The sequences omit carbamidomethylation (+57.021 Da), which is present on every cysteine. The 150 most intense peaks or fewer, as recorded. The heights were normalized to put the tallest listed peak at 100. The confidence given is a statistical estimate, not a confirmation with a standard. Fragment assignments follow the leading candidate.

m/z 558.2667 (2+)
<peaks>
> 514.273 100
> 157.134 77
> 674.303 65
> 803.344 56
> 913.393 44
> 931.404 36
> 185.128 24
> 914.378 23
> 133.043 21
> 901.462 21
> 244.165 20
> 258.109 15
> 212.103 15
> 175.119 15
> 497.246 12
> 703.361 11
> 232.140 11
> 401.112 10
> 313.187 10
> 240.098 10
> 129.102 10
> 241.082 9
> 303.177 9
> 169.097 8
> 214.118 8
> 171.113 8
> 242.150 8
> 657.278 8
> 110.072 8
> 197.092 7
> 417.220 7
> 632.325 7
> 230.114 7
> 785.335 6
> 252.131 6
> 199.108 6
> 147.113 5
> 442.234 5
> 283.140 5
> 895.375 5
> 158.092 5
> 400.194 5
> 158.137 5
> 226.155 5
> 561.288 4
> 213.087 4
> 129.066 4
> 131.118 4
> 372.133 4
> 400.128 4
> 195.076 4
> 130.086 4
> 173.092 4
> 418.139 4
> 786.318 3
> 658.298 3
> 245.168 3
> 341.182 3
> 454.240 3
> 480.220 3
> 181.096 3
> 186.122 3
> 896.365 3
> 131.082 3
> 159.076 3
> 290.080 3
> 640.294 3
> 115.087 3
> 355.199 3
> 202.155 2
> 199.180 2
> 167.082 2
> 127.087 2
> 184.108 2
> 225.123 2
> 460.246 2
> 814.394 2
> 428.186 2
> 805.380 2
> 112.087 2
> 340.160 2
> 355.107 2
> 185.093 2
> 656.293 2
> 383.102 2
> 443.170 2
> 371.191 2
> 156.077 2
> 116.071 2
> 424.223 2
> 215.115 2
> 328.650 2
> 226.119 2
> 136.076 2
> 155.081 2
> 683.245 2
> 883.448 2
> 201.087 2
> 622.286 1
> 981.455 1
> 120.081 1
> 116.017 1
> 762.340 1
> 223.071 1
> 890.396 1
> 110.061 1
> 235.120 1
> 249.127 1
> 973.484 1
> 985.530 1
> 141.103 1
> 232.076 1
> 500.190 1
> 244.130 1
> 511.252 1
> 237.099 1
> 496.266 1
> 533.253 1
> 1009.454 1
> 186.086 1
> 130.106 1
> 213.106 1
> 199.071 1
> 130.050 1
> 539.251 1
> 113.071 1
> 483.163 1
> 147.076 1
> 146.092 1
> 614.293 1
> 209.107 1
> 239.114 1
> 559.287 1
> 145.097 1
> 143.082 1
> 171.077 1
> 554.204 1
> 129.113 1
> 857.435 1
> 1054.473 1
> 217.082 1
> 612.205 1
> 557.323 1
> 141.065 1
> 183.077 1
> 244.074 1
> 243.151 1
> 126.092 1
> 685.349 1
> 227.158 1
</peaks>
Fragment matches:
  175.119 y1+
  232.140 y2+
  303.177 y3+
  417.220 y4+
  514.273 y5+
  674.303 y6+
  803.344 y7+
  931.404 y8+
  185.128 b2+
  313.187 b3+
  442.234 b4+
  158.092 y1-NH3+
  215.115 y2-NH3+
  400.194 y4-NH3+
  497.246 y5-NH3+
  249.127 y5-NH3++
  657.278 y6-NH3+
  785.335 y7-H2O+
  786.318 y7-NH3+
  913.393 y8-H2O+
  914.378 y8-NH3+
  424.223 b4-H2O+
  157.134 a2+
  129.066 internal-AG
  184.108 internal-PN-CO
  186.086 internal-NA
  212.103 internal-PN
  230.114 internal-QE-CO
  240.098 internal-QE-H2O
  242.150 internal-LQ
  258.109 internal-QE
  283.140 internal-PNA
  290.080 internal-EC
  340.160 internal-PNAG
  371.191 internal-LQE
  372.133 internal-CPN
  400.128 internal-QEC-H2O
  418.139 internal-QEC
  443.170 internal-CPNA
  112.087 Imm-R-NH3
  129.113 Imm-R
  133.043 Imm-C(cam)
  158.137 a2+ isotope
  213.106 internal-PN isotope
  243.151 internal-LQ isotope
Candidate: ALQECPNAGR
Match confidence: confident
Modifications: only the fixed ones
Elemental formula: C44H74N16O16S
Calculated mass: 1114.5189 Da
Bonds covered: 8 of 9
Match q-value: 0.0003
Stretches of unproven order: A1-L2

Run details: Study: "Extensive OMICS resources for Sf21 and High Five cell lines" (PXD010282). Species listed for the study: Spodoptera frugiperda and Trichoplusia ni. Peptides were generated by digestion with trypsin. Note that fragments of known charge are reported as if singly charged.